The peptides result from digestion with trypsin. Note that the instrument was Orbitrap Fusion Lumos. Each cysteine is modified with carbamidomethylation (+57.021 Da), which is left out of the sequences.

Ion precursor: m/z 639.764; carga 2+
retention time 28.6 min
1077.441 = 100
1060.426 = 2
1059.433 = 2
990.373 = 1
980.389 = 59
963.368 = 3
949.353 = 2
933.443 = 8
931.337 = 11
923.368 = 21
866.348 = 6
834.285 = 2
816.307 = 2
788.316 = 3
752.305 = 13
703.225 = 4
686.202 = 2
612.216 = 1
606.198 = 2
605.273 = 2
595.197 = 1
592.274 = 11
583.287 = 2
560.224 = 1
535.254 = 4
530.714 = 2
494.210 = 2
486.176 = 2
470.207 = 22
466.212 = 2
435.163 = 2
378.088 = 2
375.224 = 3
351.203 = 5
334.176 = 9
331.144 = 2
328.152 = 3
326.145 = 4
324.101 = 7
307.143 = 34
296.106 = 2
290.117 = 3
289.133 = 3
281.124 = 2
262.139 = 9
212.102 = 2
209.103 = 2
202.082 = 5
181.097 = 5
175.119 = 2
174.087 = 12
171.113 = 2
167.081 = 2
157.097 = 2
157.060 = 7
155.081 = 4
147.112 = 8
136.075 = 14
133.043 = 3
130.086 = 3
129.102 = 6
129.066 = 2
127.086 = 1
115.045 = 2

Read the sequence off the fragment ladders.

The uncharged mass of the precursor at m/z 639.764 (2+) is 1277.513 Da.

y series, reading in from the C-terminus, initial value water plus a proton (19.018):
y1 147.112: +128.094 = K
y2 262.139: +115.027 = D
y3 375.224: +113.085 = L/I
y4 535.254: +160.030 = C(+57.02)
y5 592.274: +57.020 = G
y6 752.305: +160.031 = C(+57.02)
y7 866.348: +114.043 = N
y8 923.368: +57.020 = G
y9 980.389: +57.021 = G
y10 1077.441: +97.052 = P
From: last y ion; to: whole peptide (MH+); difference: 201.08 = a gap that may be N + S (this step gives no order)

Putting the steps together: <201.08>PGGNCGCLDK. This is not a full sequence. Mass does not tell L from I, so L stands for either.

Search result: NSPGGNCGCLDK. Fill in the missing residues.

201.08 = NS (calculated 201.075)
Whole peptide: calculated 1277.513 Da, measured 1277.513.

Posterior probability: 0.99
Peaks accounted for:
m/z 1077.441: y10
m/z 980.389: y9
m/z 923.368: y8
m/z 752.305: y6
m/z 174.087: a2
m/z 592.274: y5
m/z 262.139: y2
m/z 147.112: y1
m/z 866.348: y7
m/z 129.102: y1-H2O
m/z 202.082: b2
m/z 155.081: internal PG
m/z 535.254: y4
m/z 326.145: internal PGGN
m/z 375.224: y3
m/z 133.043: imm. C(cam)
m/z 130.086: y1-NH3
m/z 963.368: y9-NH3
m/z 212.102: internal PGG
m/z 378.088: internal CGC
m/z 281.124: b3-H2O
m/z 1060.426: y10-NH3
m/z 331.144: internal GCL
m/z 486.176: internal PGGNC
m/z 530.714: y10-NH3 2+
m/z 1059.433: y10-H2O
m/z 127.086: internal PG-CO